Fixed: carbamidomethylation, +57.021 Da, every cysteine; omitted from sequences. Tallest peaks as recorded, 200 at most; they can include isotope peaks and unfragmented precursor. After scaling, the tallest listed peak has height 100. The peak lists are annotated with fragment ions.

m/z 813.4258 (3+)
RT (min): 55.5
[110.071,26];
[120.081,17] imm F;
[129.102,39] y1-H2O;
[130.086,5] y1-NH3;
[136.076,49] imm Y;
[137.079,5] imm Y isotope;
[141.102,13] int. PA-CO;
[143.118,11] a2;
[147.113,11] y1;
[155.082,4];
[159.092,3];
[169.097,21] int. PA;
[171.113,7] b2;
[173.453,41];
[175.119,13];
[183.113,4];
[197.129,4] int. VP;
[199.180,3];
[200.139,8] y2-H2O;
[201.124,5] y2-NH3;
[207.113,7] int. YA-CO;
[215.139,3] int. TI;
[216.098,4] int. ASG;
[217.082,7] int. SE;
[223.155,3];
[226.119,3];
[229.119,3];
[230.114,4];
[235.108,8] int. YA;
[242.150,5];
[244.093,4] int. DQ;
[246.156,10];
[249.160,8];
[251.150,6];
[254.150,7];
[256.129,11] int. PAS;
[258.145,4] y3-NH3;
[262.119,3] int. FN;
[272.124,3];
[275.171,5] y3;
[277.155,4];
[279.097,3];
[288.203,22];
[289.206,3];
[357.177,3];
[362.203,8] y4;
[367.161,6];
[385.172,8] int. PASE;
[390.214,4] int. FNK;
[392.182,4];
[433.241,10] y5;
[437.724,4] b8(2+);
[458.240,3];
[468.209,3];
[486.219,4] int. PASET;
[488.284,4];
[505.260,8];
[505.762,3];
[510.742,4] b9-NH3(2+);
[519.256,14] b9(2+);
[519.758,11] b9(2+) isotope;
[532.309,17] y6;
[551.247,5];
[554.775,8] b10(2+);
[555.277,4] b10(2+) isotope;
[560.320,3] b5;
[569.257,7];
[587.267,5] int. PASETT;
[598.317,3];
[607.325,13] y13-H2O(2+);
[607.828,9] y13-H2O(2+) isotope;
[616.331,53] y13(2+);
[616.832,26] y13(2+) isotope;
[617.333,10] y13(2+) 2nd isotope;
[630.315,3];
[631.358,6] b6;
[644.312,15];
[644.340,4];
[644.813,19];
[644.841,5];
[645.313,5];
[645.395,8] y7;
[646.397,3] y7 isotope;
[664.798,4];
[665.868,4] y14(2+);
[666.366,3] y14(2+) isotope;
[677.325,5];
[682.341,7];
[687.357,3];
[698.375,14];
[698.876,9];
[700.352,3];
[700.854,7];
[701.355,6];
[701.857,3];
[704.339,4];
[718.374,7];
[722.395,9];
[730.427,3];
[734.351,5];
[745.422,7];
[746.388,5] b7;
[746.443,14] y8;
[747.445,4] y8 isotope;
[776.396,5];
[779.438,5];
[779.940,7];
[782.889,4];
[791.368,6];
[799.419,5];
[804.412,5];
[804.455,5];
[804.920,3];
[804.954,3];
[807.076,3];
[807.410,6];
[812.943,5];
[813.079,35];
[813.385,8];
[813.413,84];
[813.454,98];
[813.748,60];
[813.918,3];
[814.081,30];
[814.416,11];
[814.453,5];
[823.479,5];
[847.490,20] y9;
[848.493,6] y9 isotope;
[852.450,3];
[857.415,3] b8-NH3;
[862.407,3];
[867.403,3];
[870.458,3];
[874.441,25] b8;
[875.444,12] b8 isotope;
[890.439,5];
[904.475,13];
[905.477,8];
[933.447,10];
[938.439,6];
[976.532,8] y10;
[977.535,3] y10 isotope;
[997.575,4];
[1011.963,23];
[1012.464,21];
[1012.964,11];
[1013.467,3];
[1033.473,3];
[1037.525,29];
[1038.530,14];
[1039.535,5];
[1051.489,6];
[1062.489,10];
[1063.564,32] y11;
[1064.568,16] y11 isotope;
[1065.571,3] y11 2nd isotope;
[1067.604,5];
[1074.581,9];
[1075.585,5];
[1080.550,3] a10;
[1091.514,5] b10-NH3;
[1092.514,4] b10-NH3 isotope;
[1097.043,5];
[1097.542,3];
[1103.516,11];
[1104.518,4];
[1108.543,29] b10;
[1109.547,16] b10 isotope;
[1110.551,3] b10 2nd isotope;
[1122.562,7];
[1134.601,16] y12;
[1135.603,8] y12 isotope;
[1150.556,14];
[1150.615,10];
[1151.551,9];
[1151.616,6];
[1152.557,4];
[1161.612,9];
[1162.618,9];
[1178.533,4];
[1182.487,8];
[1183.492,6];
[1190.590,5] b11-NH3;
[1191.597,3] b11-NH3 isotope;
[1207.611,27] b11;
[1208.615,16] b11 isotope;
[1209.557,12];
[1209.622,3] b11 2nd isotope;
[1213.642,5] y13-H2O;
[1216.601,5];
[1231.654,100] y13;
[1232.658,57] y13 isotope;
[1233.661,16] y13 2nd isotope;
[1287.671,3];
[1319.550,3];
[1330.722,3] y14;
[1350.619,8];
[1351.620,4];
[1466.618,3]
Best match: GIFNKADQYAVPASETTIVASGAK [99%]
Precursor mass error: +2.7 ppm
Share of listed intensity explained: 46%
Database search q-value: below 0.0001

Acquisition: The study covers Sulfurospirillum multivorans and Sulfurospirillum cavolei NBRC 109482. Experimental condition: material: cells; extract: crude extract, short SDS gel cleanup. Protease used: trypsin. Data were collected with HCD fragmentation on Orbitrap Fusion.